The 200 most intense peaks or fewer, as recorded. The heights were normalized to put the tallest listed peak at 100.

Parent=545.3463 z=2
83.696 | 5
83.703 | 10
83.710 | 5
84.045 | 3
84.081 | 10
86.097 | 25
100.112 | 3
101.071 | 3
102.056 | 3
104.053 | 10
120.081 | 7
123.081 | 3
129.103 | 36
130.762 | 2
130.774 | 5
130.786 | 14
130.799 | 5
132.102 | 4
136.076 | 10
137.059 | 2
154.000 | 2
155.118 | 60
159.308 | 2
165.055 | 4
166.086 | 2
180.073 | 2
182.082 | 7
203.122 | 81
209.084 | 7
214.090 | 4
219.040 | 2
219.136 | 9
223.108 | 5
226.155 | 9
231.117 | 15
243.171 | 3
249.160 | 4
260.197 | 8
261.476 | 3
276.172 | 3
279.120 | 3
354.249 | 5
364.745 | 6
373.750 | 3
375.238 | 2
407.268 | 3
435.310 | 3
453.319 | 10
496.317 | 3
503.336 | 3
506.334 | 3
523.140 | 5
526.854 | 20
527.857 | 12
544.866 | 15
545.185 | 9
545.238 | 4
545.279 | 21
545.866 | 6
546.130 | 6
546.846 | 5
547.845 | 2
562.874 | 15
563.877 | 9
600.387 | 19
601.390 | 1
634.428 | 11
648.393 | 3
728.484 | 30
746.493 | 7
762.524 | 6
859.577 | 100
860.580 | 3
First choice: VMPKKVFKI
Assignment confidence: near certain, 99%
Precursor error: +0.0 ppm; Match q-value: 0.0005; From protein: Xylosyltransferase 1 (XYLT1, Q86Y38); Species: Homo sapiens; Observed mass: 1088.678 Da
Peak annotations: 859.577 is y7 | 203.122 is a2 | 728.484 is internal PKKVFK | 86.097 is imm(L/I) | 600.387 is internal PKKVF | 231.117 is b2 | 634.428 is y5 | 453.319 is internal PKKV | 104.053 is imm(M) | 84.081 is imm(K-NH3) | 226.155 is internal PK | 260.197 is y2 | 120.081 is imm(F) | 762.524 is y6 | 354.249 is internal PKK | 132.102 is y1 | 407.268 is y3 | 503.336 is internal KKVF | 276.172 is internal FK | 506.334 is y4 | 860.580 is y7 13C | 243.171 is y2-NH3 | 375.238 is internal KVF | 601.390 is internal PKKVF 13C

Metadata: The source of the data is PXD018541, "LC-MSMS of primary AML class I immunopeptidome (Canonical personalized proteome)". The material is from Homo sapiens. Experimental condition: material: leukemic blasts; clinical group: acute myeloid leukemia; extract: MHC class I peptides. Digestion: none; peptides measured without protease treatment. Recorded on Q Exactive HF.